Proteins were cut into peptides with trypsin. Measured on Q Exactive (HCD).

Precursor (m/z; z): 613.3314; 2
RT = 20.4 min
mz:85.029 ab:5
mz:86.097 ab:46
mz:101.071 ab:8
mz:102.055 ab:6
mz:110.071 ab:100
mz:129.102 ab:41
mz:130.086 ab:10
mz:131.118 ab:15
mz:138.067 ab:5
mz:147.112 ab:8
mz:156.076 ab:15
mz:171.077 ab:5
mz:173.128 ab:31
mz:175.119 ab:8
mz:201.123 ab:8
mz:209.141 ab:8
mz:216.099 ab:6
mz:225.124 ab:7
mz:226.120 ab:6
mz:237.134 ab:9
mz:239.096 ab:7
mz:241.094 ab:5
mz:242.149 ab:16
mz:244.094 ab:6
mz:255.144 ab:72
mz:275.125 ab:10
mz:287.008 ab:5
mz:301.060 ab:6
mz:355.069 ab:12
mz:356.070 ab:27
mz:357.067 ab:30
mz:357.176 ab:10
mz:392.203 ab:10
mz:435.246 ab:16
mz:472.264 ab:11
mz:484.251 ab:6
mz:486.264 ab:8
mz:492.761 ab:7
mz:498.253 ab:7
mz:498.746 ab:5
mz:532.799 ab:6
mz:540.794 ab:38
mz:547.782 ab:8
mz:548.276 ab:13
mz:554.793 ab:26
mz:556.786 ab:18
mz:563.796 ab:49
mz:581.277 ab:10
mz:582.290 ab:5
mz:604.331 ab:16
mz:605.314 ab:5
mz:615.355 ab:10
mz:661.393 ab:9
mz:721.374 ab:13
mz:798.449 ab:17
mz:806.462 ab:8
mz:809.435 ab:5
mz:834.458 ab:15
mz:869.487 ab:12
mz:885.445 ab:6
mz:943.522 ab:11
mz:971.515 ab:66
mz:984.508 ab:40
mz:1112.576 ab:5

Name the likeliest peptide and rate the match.
IQDAHRLHHV
Match confidence: confident, 99%

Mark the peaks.
immonium L/I 86.097, immonium Q 101.071, immonium H 110.071, internal QD-28 216.099, b2-17 225.124, y2-18 237.134, b2 242.149, internal QD 244.094, y2 255.144, internal HH 275.125, b3 357.176, y3 392.203, y7^2 435.246, y8-17^2 484.251, b8^2 486.264, y8^2 492.761, y9-18^2 547.782, y9-17^2 548.276, b9^2 554.793, y9^2 556.786, parent-18^2 604.331, y5 661.393, b6 721.374, y6 798.449, a7 806.462, b7 834.458, y7 869.487, a8 943.522, b8 971.515, y8 984.508, y9 1112.576

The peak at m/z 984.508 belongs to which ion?
Peak m/z 984.508 -> y8: the last 8 residues (DAHRLHHV), charge 1+.

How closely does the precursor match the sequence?
Compared with the calculated m/z (613.3311), the error amounts to +0.5 ppm.